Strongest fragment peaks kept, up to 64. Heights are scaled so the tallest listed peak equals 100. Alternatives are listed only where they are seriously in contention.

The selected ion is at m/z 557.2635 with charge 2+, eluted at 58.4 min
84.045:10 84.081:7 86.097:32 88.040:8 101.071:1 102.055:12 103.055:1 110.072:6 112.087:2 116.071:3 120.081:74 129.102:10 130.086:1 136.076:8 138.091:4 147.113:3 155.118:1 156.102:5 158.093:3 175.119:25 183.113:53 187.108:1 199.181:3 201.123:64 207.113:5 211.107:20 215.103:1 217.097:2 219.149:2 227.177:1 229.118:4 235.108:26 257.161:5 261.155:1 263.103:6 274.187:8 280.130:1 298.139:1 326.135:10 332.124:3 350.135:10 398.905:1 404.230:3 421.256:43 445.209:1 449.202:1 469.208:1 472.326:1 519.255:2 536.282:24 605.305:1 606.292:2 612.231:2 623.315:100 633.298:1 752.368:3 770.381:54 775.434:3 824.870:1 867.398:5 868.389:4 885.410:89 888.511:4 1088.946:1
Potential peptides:
* EVDFSDFVR | confident
Modified residues: none
Formula: C50H72N12O17
Calculated monoisotopic mass: 1112.5138 Da
Bond coverage: 7 of 8
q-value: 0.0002
Taxon: Schistosoma mansoni
Peaks accounted for:
84.045: Imm-E-H2O
88.040: Imm-D
102.055: a1
112.087: Imm-R-NH3
120.081: Imm-F
158.093: y1-NH3
175.119: y1
187.108: int(VD-CO)
201.123: a2
207.113: int(FS-CO)
211.107: b2-H2O
215.103: int(VD)
217.097: int(FS-H2O)
229.118: b2
235.108: int(FS)
257.161: y2-NH3
263.103: int(DF)
274.187: y2
326.135: b3-H2O
332.124: int(DFS-H2O)
350.135: int(DFS)
404.230: y3-NH3
421.256: y3
449.202: int(VDFS)
519.255: y4-NH3
536.282: y4
605.305: y5-H2O
606.292: y5-NH3
623.315: y5
752.368: y6-H2O
770.381: y6
867.398: y7-H2O
868.389: y7-NH3
885.410: y7

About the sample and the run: The sample comes from Schistosoma mansoni. Experimental condition: material: esophageal fragment; time: adult, 45 days after mouse infection. Digestion of the proteins employed trypsin.